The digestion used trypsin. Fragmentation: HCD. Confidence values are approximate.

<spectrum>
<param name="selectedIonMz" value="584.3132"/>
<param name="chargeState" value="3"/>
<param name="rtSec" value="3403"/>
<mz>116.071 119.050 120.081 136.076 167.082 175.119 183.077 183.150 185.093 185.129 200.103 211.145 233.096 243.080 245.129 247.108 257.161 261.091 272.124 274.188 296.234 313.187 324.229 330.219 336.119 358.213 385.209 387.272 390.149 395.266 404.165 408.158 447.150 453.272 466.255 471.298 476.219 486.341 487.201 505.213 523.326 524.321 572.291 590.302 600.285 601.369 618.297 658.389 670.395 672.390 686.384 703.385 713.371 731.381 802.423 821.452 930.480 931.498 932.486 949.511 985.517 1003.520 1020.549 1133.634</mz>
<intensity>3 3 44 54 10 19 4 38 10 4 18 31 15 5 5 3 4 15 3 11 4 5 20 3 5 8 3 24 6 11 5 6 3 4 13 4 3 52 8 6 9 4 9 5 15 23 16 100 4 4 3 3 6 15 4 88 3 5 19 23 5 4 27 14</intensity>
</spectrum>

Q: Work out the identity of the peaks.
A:
y6	658.389
y7	821.452
Y immonium	136.076
y4	486.341
F immonium	120.081
int. PI-CO	183.150
int. PI	211.145
y9	1020.549
y3	387.272
y8	949.511
y5	601.369
int. PII	324.229
y1	175.119
y8-NH3	932.486
int. AQ	200.103
b5	618.297
a2	233.096
b2	261.091
b6	731.381
b5-H2O	600.285
y10	1133.634
y8-H2O 2+	466.255
int. PIIA	395.266
y2	274.188
int. PIIAQ	523.326
int. FPI	358.213
b4-H2O	487.201
b3-H2O	390.149
b3	408.158
b4	505.213
b6-H2O	713.371
int. FP	245.129
a5	590.302
y8-H2O	931.498
int. YGD	336.119
b2-H2O	243.080
int. IAQ	313.187
y9-NH3	1003.520
int. FPII	471.298
b7	802.423
y2-NH3	257.161
y12 2+	672.390
int. IA	185.129
a6	703.385
b8	930.480
int. GDV	272.124
int. GDVL	385.209
int. PIIAQY	686.384

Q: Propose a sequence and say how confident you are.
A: EMFPIIAQYGDVLVR
Match probability: 0.99

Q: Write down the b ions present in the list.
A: b2, b3, b4, b5, b6, b7 and b8.

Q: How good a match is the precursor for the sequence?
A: The calculated m/z comes out at 584.3114, for an error of +3.1 ppm.